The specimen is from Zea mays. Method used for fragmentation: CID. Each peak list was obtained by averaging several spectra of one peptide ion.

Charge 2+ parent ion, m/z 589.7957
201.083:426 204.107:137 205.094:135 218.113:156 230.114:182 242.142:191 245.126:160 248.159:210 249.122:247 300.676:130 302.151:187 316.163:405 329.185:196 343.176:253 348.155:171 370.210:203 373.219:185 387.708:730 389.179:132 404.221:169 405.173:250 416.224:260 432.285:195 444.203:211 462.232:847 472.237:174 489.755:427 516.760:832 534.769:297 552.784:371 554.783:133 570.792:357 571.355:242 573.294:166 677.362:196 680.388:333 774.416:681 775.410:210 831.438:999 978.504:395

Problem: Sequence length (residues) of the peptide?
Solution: Length: 12 residues.

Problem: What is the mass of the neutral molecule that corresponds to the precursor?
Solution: The calculation (m/z − 1.00728) × 2 returns 1177.577 Da.

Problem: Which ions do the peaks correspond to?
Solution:
201.083: b2
205.094: FG internal
218.113: y3
245.126: PF internal
302.151: FGP internal
316.163: PFA internal
348.155: b3
370.210: GPSK internal
373.219: KPF internal
387.708: y8^2+
389.179: FGPS internal
405.173: b4
416.224: y9^2+
462.232: y5
472.237: b9-H2O^2+
489.755: y10^2+
516.760: b10^2+
573.294: y6-NH3
677.362: y7
774.416: y8
775.410: y8 isotope
831.438: y9
978.504: y10

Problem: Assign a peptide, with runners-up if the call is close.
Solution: AEFGPSKPFAGA
Reliability: 99%

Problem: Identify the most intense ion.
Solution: The signal at m/z 831.438 is annotated y9: the last 9 residues (GPSKPFAGA), charge 1+.

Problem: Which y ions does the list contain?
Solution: y3, y5, y7, y8, y9 and y10.

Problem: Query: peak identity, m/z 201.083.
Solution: m/z 201.083 represents b2, namely the first 2 residues (AE), charge 1+.